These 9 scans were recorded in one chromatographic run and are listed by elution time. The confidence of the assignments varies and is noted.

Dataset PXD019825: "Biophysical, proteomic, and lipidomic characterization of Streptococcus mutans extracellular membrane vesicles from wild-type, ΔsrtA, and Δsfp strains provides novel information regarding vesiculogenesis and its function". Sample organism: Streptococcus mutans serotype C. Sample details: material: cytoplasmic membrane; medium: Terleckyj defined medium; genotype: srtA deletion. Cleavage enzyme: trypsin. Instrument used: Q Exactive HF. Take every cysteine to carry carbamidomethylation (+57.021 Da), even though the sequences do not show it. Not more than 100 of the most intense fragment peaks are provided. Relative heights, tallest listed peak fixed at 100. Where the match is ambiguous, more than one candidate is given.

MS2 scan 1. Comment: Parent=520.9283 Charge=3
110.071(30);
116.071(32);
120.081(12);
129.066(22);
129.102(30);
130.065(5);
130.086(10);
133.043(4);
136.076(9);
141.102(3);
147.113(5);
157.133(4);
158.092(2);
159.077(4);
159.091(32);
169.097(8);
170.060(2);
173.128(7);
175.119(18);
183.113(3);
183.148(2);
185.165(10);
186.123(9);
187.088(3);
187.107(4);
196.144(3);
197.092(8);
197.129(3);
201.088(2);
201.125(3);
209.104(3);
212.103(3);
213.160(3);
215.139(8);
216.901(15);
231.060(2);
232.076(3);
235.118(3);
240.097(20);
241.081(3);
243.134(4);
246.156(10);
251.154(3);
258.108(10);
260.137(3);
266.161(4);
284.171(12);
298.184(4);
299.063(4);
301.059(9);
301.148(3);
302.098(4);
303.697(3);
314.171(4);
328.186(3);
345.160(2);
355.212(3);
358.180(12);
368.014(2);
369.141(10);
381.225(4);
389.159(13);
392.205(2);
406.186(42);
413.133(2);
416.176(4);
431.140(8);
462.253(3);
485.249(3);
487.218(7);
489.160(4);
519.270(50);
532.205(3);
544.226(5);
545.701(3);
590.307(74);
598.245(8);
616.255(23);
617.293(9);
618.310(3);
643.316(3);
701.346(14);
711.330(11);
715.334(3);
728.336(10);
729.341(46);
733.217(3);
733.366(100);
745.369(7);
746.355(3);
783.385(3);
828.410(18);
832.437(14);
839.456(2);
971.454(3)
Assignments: nothing assigned
Best candidate: unassigned
Neutral mass: 1559.763 Da

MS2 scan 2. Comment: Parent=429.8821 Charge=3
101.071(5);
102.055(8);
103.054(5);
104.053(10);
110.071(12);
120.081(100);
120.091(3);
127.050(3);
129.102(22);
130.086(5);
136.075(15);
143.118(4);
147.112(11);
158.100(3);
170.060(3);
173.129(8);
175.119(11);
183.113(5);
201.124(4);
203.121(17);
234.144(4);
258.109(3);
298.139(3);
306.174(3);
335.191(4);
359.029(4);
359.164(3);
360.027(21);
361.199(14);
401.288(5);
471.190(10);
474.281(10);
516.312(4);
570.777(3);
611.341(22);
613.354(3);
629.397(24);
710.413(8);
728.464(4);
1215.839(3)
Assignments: nothing assigned
Best candidate: not identified
Neutral mass: 1286.624 Da

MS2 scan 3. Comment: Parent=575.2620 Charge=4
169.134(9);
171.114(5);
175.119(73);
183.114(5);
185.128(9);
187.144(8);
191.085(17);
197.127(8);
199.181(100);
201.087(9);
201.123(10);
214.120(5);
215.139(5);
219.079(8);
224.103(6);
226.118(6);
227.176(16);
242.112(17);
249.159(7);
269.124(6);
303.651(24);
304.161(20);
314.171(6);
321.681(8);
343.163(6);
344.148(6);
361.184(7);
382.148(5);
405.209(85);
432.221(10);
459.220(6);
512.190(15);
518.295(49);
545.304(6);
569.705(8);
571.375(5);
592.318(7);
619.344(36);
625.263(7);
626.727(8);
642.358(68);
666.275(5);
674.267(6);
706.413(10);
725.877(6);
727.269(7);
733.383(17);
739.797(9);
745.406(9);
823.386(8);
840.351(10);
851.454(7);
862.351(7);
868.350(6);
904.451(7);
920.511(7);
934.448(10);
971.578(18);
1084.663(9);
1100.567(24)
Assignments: nothing assigned
Best candidate: no confident match
Neutral mass: 2297.019 Da
A peptide near this m/z would explain some peaks: M[Oxidation]AYLKPVFDPIQER [z=3] - y1 175.119, b2 219.079, y2 304.161, y3 432.221, y4 545.304, y5 642.358, y7 904.451, y9 1100.567

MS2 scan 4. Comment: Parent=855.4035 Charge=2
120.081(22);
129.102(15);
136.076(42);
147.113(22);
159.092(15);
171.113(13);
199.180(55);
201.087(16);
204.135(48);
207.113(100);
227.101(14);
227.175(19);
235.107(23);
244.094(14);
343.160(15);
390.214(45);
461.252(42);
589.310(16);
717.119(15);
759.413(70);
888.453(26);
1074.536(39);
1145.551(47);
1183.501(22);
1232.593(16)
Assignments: nothing assigned
Best candidate: no reliable match
Neutral mass: 1708.792 Da

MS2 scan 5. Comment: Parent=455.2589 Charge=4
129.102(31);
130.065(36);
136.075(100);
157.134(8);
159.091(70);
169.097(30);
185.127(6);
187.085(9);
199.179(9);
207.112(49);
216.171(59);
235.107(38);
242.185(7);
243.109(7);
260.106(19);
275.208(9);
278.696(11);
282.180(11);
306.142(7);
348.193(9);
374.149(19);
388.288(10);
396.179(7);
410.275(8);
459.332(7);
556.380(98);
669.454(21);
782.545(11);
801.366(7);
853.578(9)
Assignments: nothing assigned
Best candidate: unidentified
Neutral mass: 1817.006 Da

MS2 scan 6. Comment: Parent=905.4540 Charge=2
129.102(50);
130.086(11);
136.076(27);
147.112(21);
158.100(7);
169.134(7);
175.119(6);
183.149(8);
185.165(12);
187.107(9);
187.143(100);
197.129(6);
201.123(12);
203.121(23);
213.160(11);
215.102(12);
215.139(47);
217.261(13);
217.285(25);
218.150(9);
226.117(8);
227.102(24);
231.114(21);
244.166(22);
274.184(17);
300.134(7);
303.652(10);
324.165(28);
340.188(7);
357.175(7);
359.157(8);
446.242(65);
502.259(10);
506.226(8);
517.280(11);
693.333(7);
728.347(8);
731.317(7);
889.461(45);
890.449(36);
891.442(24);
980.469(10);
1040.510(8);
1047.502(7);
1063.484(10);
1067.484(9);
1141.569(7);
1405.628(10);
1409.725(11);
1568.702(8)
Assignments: nothing assigned
Best candidate: unidentified
Neutral mass: 1808.893 Da

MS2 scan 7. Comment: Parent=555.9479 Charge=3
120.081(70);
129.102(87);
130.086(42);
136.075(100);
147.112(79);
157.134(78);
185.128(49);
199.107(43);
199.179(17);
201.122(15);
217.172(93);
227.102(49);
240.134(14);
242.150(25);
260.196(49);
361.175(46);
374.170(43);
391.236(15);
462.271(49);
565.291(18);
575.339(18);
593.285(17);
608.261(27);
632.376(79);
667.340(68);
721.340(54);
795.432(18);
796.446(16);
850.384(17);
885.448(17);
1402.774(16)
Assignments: nothing assigned
Best candidate: unknown
Neutral mass: 1664.822 Da

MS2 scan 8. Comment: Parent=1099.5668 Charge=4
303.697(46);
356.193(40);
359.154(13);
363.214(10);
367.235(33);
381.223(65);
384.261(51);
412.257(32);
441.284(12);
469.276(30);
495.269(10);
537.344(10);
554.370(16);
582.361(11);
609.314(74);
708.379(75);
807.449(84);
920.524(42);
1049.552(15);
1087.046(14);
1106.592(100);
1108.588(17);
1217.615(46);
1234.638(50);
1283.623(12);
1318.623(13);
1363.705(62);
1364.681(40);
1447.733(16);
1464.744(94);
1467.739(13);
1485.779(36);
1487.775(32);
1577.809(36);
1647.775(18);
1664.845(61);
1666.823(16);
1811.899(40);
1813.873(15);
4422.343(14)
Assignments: nothing assigned
Best candidate: no peptide assigned
Neutral mass: 4394.238 Da

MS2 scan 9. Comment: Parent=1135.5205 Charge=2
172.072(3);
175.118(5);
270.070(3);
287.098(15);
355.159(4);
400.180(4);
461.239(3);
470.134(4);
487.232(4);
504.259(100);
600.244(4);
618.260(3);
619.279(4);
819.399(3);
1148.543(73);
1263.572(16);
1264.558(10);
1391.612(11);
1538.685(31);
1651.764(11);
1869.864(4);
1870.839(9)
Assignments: nothing assigned
Best candidate: no peptide assigned
Neutral mass: 2269.026 Da